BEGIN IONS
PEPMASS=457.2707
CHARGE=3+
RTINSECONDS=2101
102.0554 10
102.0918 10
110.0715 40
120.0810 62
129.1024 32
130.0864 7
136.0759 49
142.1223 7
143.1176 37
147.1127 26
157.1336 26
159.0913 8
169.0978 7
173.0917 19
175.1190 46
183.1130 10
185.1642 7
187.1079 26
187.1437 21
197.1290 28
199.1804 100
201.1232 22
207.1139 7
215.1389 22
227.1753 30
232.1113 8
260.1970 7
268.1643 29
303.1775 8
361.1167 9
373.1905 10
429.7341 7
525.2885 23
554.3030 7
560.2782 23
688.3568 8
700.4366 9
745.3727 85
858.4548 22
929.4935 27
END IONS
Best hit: LLLTAIGYGH[+57.0215]VR
Match confidence: more likely than not
Ion assignments:
| m/z | ion |
|---|---|
| 110.0715 | immonium H |
| 136.0759 | immonium Y |
| 173.0917 | int(TA) |
| 175.1190 | y1 |
| 187.1437 | int(LT-CO) |
| 197.1290 | int(LT-H2O) |
| 199.1804 | a2 |
| 215.1389 | int(LT) |
| 227.1753 | b2 |
| 373.1905 | y6++ |
| 429.7341 | y7++ |
| 525.2885 | y4 |
| 688.3568 | y5 |
| 745.3727 | y6 |
| 858.4548 | y7 |
| 929.4935 | y8 |

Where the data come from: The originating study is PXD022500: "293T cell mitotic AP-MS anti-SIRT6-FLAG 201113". The analysed material came from Homo sapiens. Proteins were proteolysed with trypsin. Note that the data were acquired on Q Exactive HF with HCD fragmentation.